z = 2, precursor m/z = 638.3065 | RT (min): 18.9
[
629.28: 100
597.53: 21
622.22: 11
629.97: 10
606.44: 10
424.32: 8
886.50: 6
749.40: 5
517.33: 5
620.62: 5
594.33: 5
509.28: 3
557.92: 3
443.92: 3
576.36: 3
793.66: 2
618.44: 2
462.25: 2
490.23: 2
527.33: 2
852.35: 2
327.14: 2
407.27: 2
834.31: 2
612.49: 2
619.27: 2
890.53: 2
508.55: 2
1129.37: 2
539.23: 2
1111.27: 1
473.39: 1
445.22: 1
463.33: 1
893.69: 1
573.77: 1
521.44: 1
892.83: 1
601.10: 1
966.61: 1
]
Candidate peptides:
1. ELM[Oxidation]HIPDNYK [99%]
PTMs: oxidation on M3
Chemical formula: C56H86N14O18S
Precursor mass error: +1.5 ppm
Bonds covered: 4 of 9
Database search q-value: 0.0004
Taxon: Anaerotignum neopropionicum
Residues the ladder does not order: E1-L2, I5-D7, N8-K10
Fragment matches:
424.32  y3 +NYK
749.40  y6 +IPD
886.50  y7 +H
443.92  y7++
517.33  y8++ +M[Oxidation]
527.33  b4
852.35  b7 +IPD
618.44  y5-H2O
509.28  b4-H2O
622.22  b5-H2O
629.28  precursor-H2O++

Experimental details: Species in the dataset: Acetobacterium wieringae and Anaerotignum neopropionicum DSM 3847. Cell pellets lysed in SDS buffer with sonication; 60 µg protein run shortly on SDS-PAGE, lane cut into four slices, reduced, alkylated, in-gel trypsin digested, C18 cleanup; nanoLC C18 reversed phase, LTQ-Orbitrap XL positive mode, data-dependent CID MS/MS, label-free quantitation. Sample details: strain: Acetobacterium wieringae strain JM + Anaerotignum neopropionicum DSM 3847; material: cell pellet; treatment: carbon monoxide with 20 mM acetate; medium: basal medium with 1 mM formate, 0.1 g/L yeast extract, 20 mM acetate, CO/N2/CO2 (50:30:20) headspace; time: day 15; extract: SDS lysate, in-gel trypsin digest; fraction: gel slice 2. The sample was digested using trypsin. Fragmented using CID. Fragments were measured at unit resolution, so match them within 0.5 m/z.